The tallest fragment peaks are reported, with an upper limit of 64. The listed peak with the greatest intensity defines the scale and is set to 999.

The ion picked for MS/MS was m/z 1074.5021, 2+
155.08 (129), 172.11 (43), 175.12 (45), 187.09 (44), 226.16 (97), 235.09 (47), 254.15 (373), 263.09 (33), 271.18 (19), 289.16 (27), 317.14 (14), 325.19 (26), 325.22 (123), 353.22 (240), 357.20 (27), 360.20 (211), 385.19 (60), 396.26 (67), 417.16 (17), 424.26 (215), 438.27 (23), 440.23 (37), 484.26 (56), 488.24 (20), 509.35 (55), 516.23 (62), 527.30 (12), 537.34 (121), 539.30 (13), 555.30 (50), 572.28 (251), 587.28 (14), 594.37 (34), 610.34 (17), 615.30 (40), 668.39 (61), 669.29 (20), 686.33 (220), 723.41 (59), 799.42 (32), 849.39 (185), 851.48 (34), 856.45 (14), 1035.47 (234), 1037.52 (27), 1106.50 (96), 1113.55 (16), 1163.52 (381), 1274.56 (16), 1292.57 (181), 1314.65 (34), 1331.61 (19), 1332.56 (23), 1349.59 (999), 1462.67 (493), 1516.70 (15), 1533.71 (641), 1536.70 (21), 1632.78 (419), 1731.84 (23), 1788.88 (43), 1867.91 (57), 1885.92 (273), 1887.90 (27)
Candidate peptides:
  MMPGVVALGEGAWYNPDANR: 99%
Mods: none
Elemental formula: C94H142N26O28S2
Precursor error: -1.5 ppm
Observed mass: 2146.990 Da
What each peak is:
y12: 1349.59
y14: 1533.71
y15: 1632.78
y10: 1163.52
PGV internal: 254.15
y18: 1885.92
y5: 572.28
PGVV internal: 353.22
y8: 1035.47
PGVVA internal: 424.26
y3: 360.20
y7: 849.39
y11: 1292.57
PG internal: 155.08
PGVVAL internal: 537.34
y9: 1106.50
b5: 516.23
MPGV internal: 385.19
y18-18: 1867.91
a2: 235.09
y1: 175.12
y17: 1788.88
b6: 615.30
b2: 263.09
b8: 799.42
y2: 289.16
y12-17: 1332.56
y16: 1731.84
a5: 488.24
b4: 417.16
y11-18: 1274.56
b12: 1113.55
y14-17: 1516.70
b9: 856.45

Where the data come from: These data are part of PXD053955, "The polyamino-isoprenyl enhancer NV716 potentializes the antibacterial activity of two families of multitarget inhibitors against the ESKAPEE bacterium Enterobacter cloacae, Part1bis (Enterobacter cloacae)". Organism: Enterobacter cloacae. Recorded for this sample: strain: ATCC 23355; material: cell lysate; extract: streptavidin enrichment of click-labelled proteins. The proteins had been digested by trypsin. Spectrometer: Q Exactive Plus. These are deconvoluted peaks, so an ion of higher charge, the precursor included, can appear at its 1+ m/z.